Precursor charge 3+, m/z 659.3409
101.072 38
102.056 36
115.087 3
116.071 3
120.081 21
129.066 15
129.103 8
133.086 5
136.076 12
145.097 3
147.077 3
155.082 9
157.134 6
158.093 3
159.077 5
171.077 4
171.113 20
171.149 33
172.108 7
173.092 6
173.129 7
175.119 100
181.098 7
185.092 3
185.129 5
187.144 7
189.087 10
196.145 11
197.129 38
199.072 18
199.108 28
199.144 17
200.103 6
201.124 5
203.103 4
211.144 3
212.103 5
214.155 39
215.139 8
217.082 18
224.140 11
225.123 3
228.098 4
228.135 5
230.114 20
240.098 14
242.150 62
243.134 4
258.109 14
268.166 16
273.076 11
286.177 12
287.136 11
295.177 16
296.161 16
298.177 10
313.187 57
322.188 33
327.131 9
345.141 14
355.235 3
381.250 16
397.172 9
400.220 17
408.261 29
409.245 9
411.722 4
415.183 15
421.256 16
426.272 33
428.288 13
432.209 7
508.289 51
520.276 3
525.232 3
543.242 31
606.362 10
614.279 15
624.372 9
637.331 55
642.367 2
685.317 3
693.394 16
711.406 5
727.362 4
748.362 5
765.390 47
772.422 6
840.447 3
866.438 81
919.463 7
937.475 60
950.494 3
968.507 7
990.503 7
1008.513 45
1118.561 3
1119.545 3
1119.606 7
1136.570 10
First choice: QLALPTSEQAATQESVFR (confident)
Mods: none
Calculated monoisotopic mass: 1975.0011 Da
Matched intensity: 78%
Species: Mus musculus
Neutral mass: 1975.001 Da
Order not fixed by the main ion series: Q1-L2, P5-T6
Fragment ions:
175.119,y1
322.188,y2
421.256,y3
508.289,y4
637.331,y5
765.390,y6
866.438,y7
937.475,y8
1008.513,y9
1136.570,y10
242.150,b2
313.187,b3
426.272,b4
624.372,b6
711.406,b7
840.447,b8
968.507,b9
158.093,y1-NH3
748.362,y6-NH3
919.463,y8-H2O
990.503,y9-H2O
1118.561,y10-H2O
1119.545,y10-NH3
224.140,b2-H2O
225.123,b2-NH3
295.177,b3-H2O
296.161,b3-NH3
408.261,b4-H2O
409.245,b4-NH3
606.362,b6-H2O
693.394,b7-H2O
950.494,b9-H2O
101.072,a1
214.155,a2
145.097,int AT-CO
155.082,int AT-H2O
157.134,int LA-CO
171.077,int TS-H2O
171.113,int PT-CO
172.108,int QA-CO
173.092,int AT
181.098,int PT-H2O
185.129,int LA
189.087,int TS
199.072,int SE-H2O
199.108,int PT
200.103,int QA
211.144,int LP
212.103,int TQ-H2O
217.082,int SE
230.114,int TQ
240.098,int EQ-H2O
258.109,int EQ
327.131,int SEQ-H2O
345.141,int SEQ
415.183,int PTSE
543.242,int PTSEQ
614.279,int PTSEQA
102.056,imm E
120.081,imm F

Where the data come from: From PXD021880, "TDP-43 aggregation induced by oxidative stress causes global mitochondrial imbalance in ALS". Species of origin: Mus musculus. Peptides were generated by digestion with trypsin. Spectra were acquired on Q Exactive HF. Multiply charged fragments may be listed at their singly charged m/z, since the data were charge-deconvoluted.